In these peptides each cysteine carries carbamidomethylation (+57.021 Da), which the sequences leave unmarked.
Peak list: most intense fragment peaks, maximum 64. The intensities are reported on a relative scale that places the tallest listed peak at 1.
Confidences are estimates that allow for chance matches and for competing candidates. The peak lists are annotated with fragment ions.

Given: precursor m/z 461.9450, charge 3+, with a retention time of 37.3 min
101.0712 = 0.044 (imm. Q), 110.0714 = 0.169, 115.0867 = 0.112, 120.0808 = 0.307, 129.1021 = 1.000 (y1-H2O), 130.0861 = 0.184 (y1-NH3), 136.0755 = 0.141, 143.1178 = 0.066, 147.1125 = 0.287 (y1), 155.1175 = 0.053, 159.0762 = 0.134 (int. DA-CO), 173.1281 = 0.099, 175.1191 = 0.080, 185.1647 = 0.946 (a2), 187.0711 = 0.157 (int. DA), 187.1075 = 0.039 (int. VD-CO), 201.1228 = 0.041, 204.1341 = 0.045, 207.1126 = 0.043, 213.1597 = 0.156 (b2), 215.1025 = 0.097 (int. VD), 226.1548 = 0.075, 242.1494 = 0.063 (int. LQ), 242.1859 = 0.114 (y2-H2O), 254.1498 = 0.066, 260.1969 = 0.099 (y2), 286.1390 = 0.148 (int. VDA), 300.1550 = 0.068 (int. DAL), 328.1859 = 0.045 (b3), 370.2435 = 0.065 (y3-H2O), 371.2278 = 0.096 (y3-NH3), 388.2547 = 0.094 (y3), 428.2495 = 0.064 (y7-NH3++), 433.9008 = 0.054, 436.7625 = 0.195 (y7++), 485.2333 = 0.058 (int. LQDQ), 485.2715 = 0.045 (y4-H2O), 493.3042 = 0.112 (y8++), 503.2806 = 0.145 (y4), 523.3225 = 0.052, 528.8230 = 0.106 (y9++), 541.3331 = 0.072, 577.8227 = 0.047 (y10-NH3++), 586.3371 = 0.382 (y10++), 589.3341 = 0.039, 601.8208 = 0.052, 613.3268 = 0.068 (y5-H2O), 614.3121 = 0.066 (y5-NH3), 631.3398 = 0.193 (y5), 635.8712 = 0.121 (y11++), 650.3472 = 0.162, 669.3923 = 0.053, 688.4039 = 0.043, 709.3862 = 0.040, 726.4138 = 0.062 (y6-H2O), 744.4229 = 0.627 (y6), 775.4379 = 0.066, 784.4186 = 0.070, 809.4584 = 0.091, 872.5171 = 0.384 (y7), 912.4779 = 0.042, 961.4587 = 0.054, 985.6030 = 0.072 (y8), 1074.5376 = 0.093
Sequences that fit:
1. LVDALKLQDQLK (confidence 99%)
PTMs: none
Molecular formula: C62H110N16O19
Mass error: -0.1 ppm
Matched intensity: 74%
Bond coverage: 11 of 11
Neutral mass: 1382.813 Da

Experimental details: Sample: Homo sapiens. Recorded for this sample: material: right atrium biopsy; clinical group: mitral valve regurgitation; fraction: 5. Protein digestion was performed with trypsin. Spectra were acquired by HCD fragmentation; the instrument was Q Exactive.